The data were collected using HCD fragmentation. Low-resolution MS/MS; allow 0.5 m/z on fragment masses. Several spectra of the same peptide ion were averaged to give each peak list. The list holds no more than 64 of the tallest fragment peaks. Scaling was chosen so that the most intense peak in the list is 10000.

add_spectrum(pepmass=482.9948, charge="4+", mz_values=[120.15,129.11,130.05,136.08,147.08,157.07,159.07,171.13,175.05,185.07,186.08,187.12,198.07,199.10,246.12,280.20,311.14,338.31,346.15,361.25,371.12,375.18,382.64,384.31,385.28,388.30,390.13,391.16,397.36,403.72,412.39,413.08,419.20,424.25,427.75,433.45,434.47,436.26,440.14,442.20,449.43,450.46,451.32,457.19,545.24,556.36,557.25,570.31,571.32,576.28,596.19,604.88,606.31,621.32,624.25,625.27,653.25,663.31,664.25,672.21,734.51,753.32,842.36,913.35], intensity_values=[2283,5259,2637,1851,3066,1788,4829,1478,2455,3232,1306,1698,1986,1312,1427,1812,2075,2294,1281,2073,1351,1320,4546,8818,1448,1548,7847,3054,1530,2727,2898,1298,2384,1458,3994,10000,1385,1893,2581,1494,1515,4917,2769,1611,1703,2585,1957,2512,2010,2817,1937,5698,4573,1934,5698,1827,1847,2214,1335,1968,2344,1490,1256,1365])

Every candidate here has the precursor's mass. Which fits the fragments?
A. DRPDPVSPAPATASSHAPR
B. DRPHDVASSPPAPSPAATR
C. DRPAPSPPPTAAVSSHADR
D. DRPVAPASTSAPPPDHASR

C - DRPAPSPPPTAAVSSHADR. Matched b and y ion counts: 9 for A, 10 for B, 16 for C and 10 for D.

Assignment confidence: 0.99
Matched peaks:
157.07	y1-H2O
175.05	y1
185.07	b3++
361.25	y3 or b7++
403.72	y12+++
440.14	b4
457.19	y9++
556.36	y11++
604.88	y12++
606.31	b6-H2O
624.25	b6
625.27	b6 iso1
653.25	y13++
672.21	y6
753.32	y7-H2O
842.36	y8
913.35	y9